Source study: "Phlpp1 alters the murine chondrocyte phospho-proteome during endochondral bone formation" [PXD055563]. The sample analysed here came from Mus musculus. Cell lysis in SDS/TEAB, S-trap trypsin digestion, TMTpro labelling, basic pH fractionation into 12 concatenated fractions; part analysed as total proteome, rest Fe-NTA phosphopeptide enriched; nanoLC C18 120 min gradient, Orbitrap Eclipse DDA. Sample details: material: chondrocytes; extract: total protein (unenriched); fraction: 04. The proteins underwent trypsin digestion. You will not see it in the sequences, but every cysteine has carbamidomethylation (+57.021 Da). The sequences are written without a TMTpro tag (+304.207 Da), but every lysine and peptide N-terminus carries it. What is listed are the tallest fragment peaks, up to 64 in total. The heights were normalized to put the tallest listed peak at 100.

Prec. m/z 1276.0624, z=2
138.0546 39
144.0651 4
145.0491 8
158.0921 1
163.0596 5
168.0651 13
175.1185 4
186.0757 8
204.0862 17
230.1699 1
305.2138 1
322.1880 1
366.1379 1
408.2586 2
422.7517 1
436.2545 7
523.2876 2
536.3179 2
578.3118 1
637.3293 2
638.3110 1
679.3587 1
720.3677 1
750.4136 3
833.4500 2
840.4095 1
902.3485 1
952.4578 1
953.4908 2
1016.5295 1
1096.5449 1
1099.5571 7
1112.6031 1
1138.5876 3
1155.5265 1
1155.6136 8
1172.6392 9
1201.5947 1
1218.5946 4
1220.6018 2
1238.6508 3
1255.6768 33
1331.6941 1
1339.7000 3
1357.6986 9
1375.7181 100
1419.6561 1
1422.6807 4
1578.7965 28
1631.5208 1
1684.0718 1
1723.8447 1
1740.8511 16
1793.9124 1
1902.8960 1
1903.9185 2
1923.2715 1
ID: MSN[+1378.4757]ITFR
Confidence in the match: very likely
Formula: C97[13C]7H172N14[15N]2O54S
Precursor mass error: +0.1 ppm
Matched intensity: 70%
Bond coverage: 6 of 6
Interpreted peaks: 175.1185 [y1 +R], 322.1880 [y2 +F], 536.3179 [y4 +IT], 436.2545 [b1 +M], 523.2876 [b2 +S], 637.3293 [b3 +N], 750.4136 [b4 +I], 158.0921 [y1-17], 720.3677 [y6-17], 833.4500 [b5-18], 408.2586 [a1], 138.0546 [HexNAc fragment], 144.0651 [HexNAc fragment], 168.0651 [HexNAc-2H2O], 186.0757 [HexNAc-H2O], 204.0862 [HexNAc], 366.1379 [HexHexNAc], 1172.6392 [Y0], 1375.7181 [Y1], 1578.7965 [Y2], 1740.8511 [Y3], 1902.8960 [Y4], 305.2138 [cleaved tag]